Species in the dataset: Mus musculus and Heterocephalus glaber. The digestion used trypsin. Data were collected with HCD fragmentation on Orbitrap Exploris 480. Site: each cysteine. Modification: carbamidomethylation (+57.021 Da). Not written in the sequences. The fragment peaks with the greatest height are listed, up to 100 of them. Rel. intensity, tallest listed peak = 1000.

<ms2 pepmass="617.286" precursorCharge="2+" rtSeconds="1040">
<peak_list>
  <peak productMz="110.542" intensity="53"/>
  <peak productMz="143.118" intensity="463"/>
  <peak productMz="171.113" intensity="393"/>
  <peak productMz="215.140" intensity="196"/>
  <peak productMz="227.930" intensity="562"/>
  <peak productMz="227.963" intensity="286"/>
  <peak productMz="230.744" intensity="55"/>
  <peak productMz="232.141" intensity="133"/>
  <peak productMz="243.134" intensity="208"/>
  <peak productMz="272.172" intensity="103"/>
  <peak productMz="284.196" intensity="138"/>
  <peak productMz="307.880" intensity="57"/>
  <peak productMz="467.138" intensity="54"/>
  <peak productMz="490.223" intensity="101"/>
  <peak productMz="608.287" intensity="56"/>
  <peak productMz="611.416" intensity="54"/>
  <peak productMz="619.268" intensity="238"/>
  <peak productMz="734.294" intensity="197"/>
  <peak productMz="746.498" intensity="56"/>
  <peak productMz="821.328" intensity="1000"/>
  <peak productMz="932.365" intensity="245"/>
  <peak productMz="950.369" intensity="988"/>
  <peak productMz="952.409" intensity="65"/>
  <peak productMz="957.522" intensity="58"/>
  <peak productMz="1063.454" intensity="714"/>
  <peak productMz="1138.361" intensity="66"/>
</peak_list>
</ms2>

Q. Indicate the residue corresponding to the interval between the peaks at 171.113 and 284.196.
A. The distance between the peaks is 113.083, which fits the residue mass of leucine or isoleucine (L/I), 113.084.

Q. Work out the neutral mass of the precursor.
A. 1232.557 Da, where the mass equals 2 times (m/z − 1.00728).

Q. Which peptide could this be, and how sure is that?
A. AVIESDEEQ[Deamidated]GR
Est. probability: 98%

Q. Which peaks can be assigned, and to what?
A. a2+ 143.12, b2+ 171.11, IE-CO internal 215.14, y2+ 232.14, IE internal 243.13, b3+ 284.20, y4+ 490.22, y5+ 619.27, y6+ 734.29, y7+ 821.33, y8-H2O+ 932.37, y8+ 950.37, y9+ 1063.45

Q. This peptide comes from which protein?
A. Secernin-1 (Scrn1, Q9CZC8, Mus musculus), residues 356 to 366.